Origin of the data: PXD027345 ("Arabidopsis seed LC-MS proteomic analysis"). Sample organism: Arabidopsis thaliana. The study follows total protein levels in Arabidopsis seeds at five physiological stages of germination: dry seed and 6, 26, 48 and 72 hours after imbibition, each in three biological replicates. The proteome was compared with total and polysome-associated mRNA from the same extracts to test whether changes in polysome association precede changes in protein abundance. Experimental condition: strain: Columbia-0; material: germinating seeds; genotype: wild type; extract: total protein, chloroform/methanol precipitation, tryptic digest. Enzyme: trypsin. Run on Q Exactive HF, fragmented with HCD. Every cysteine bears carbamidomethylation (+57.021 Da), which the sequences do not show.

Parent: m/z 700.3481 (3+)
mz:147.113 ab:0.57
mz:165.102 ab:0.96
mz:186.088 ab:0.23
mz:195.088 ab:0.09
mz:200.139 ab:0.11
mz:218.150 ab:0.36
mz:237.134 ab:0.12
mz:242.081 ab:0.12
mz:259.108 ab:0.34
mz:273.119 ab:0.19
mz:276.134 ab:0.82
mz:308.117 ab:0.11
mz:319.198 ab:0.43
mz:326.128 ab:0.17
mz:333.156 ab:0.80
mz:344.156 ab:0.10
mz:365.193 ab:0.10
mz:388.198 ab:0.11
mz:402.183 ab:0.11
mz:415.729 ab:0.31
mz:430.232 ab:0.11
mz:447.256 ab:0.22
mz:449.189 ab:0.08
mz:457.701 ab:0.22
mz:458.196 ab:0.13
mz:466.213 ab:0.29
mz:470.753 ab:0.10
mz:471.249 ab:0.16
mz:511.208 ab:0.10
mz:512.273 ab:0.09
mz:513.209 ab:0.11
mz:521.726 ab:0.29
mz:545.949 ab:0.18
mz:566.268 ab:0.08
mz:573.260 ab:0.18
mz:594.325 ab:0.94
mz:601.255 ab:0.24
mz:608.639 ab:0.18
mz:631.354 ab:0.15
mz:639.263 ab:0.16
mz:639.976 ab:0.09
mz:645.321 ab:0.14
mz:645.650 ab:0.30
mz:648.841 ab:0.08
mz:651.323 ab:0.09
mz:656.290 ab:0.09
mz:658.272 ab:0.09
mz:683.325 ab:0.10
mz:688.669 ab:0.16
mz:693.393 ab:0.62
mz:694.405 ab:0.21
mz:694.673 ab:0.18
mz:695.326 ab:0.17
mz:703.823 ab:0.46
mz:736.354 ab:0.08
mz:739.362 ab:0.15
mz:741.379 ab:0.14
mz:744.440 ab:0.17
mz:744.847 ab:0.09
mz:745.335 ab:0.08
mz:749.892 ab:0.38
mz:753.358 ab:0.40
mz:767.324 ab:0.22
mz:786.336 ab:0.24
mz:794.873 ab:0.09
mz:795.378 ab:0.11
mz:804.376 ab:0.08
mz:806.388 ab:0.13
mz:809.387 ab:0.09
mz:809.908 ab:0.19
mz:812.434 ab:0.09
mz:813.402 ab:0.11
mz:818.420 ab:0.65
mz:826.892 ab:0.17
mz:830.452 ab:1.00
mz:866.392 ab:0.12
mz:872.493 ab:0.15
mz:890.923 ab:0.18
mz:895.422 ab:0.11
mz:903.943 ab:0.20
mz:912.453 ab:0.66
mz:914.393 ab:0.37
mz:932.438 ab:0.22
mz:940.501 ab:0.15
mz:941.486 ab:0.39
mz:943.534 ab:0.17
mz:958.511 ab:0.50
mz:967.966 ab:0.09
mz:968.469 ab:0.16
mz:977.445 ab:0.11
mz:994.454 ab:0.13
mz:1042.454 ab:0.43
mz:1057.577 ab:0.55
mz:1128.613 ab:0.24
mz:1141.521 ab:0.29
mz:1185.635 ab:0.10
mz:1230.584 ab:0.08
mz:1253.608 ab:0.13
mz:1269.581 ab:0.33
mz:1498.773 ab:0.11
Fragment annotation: 147.11: y1, 218.15: y2, 319.20: y3, 447.26: y4, 594.33: y5, 693.39: y6, 830.45: y7, 415.73: y7++, 958.51: y8, 1057.58: y9, 1185.64: y10, 1498.77: y13, 749.89: y13++, 818.42: y14++, 912.45: y16++, 608.64: y16+++, 651.32: y17+++, 276.13: b2, 333.16: b3, 601.26: b5, 658.27: b6, 786.34: b7, 914.39: b8, 457.70: b8++, 1042.45: b9, 521.73: b9++, 1141.52: b10, 1269.58: b11, 703.82: b12++, 753.36: b13++, 826.89: b14++, 890.92: b15++, 200.14: y2-H2O, 430.23: y4-NH3, 812.43: y7-H2O, 940.50: y8-H2O, 941.49: y8-NH3, 470.75: y8-H2O++, 471.25: y8-NH3++, 648.84: y11-NH3++, 741.38: y13-NH3++, 809.91: y14-NH3++, 903.94: y16-NH3++, 259.11: b2-NH3, 449.19: b8-NH3++, 744.85: b13-NH3++, 932.44: b16-H2O++, 967.97: b17-H2O++, 573.26: a5, 694.67: p-NH3+++, 186.09: internal QG, 195.09: internal HG, 237.13: internal HV, 326.13: internal GMH, 365.19: internal VQH, 968.47: b17-H2O++ isotope
Ranked matches:
#1 FQGMHGQQQVQHVFQTAK 99%
Modifications: none | Chemical formula: C92H139N29O26S | Calculated mass: 2098.0167 Da | Precursor error: +2.8 ppm | Explained intensity: 71% | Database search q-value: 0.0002 | Taxon: Arabidopsis thaliana | Neutral mass: 2098.022 Da | Stretches of unproven order: none